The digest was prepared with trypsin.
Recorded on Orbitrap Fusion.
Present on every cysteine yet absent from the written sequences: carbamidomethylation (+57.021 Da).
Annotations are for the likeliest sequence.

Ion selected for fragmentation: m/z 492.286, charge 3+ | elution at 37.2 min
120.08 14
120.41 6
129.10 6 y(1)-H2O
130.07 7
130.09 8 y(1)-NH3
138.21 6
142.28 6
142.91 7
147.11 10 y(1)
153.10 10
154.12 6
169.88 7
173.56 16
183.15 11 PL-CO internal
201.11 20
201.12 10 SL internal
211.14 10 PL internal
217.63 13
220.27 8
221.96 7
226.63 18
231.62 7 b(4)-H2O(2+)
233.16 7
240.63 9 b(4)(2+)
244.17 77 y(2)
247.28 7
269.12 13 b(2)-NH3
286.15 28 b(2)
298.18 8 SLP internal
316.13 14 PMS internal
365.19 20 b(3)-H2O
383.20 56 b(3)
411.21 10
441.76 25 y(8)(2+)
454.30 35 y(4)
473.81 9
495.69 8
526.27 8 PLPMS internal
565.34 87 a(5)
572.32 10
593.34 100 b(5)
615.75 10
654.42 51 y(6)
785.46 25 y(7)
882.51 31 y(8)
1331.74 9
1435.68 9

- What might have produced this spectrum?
  #1 ERPPLPMSLPLPK: near certain, 99%

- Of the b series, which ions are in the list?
  b2, b3, b4 and b5.

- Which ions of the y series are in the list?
  y1, y2, y4, y6, y7 and y8.